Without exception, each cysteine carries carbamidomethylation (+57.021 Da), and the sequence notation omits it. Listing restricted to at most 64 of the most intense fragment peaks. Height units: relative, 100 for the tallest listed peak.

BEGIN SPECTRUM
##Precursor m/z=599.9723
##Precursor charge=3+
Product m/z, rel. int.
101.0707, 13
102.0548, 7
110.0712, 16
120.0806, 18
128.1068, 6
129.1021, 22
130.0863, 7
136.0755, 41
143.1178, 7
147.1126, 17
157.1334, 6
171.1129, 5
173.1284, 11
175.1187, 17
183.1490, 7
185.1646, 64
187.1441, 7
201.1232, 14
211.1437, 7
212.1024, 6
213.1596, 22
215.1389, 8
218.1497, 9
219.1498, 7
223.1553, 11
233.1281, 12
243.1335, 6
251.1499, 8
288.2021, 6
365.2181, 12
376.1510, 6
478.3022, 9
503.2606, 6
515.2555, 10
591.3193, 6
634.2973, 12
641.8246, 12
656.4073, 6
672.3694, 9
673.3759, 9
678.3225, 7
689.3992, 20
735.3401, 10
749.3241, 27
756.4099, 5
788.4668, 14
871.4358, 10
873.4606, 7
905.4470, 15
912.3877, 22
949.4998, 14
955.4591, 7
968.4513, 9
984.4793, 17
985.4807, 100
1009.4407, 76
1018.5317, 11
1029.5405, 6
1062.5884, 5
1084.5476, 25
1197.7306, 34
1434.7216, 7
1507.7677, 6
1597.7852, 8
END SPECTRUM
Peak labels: 175.1187 is y1 +R; 503.2606 is y4 +QAE; 634.2973 is y5 +M; 749.3241 is y6 +D; 912.3877 is y7 +Y; 1009.4407 is y8 +P; 689.3992 is b6; 788.4668 is b7 +V; 672.3694 is b6-17; 376.1510 is int. PYD; 101.0707 is imm. Q; 102.0548 is imm. E; 136.0755 is imm. Y; 673.3759 is b6-17 13C
Assignment: KIYVANVPYDMQAER isolated at M+1
Estimated probability: 90%
Modifications: none | Formula: C80H125N21O24S | Calculated monoisotopic mass: 1795.8927 Da | Intensity explained: 29% | Observed mass: 1796.895 Da (M+1 peak) | Order taken from the database: K1-N6, Q12-E14

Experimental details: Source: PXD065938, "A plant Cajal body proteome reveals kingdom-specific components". In terms of species, the sample is from Nicotiana benthamiana. Recorded for this sample: material: leaf nuclear fractions and isolated Cajal bodies; extract: fluorescence-activated sorted nuclei and particles, crosslink reversed; method: label-free, Orbitrap Exploris 480, top20 HCD; pooled peak list. The proteins underwent trypsin digestion. Charge deconvolution was applied to those fragments whose charge was readable.